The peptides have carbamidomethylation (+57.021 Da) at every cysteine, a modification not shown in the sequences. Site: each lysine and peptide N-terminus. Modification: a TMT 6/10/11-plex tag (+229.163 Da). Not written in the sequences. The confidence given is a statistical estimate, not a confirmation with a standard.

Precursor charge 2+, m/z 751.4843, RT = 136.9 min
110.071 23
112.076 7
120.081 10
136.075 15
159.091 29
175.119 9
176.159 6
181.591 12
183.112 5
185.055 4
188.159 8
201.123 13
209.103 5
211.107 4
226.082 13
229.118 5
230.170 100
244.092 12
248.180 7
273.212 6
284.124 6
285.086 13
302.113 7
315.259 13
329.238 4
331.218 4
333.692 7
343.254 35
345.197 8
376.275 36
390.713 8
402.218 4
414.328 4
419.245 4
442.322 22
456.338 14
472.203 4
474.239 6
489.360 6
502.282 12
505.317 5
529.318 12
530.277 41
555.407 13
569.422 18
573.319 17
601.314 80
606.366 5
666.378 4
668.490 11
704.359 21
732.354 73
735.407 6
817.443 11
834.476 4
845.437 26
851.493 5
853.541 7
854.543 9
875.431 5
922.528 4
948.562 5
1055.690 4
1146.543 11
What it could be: {"LVILVETEK": "confident, 99%"}
Modified residues: only the fixed ones
Calculated mass: 1500.9533 Da
Precursor error: +0.5 ppm
Share of listed intensity explained: 29%
Bond coverage: 8 of 8
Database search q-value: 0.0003
Residues whose order the peaks leave open: none
Marked peaks: 230.170 whole tag; 376.275 y1; 343.254 b1; 442.322 b2; 315.259 a1; 555.407 b3; 668.490 b4; 817.443 y5-NH3; 735.407 y4; 505.317 y2; 606.366 y3; 834.476 y5; 414.328 a2

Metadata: The sample analysed here came from Sus scrofa domesticus. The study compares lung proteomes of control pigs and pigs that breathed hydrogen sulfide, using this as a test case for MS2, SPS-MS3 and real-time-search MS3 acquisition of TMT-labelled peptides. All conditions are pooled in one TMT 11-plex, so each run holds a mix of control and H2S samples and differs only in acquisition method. Sample details: material: lung tissue; tmt mix: control and hydrogen sulfide inhalation lung samples; fraction: fraction 4. Digestion of the proteins employed trypsin. The spectra come from Orbitrap Fusion Lumos, and fragmentation was by HCD.